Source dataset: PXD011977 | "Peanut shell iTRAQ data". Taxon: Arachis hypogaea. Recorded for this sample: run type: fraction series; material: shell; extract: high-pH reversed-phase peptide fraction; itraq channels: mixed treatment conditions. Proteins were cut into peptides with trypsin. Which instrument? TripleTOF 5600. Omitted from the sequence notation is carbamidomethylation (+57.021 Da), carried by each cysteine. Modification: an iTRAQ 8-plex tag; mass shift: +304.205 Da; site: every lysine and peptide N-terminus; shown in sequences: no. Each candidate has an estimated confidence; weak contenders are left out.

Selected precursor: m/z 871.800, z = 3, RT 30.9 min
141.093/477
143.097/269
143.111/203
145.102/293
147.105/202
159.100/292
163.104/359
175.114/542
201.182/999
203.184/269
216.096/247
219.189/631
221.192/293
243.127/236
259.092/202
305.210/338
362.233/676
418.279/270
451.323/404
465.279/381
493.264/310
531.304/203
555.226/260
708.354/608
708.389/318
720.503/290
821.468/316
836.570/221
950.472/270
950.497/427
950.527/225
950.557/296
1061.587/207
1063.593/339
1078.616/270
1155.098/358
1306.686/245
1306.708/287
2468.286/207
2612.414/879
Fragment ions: 720.50 is y3 +LKR, 950.56 is y5 +DD, 1078.62 is y6 +Q, 1306.71 is y8 +EV, 362.23 is b1 +G, 708.35 is b4 +MSQ, 950.50 is b6 +LE, 1063.59 is b7 +L, 1061.59 is y6-NH3, 531.30 is y6-NH3++, 465.28 is a2, 305.21 is tag ion
Peptide call: GMSQLELEDEVQDDLKR (prob. 0.99)
Mods: only the fixed ones; Molecular formula: C96[13C]14H185N29[15N]2O39S; Theoretical neutral mass: 2612.3577 Da; Bond coverage: 8 of 16; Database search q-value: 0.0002; Precursor neutral mass: 2612.378 Da; Residues whose order the peaks leave open: M2-Q4, L5-E6, E8-D9, E10-V11, L15-R17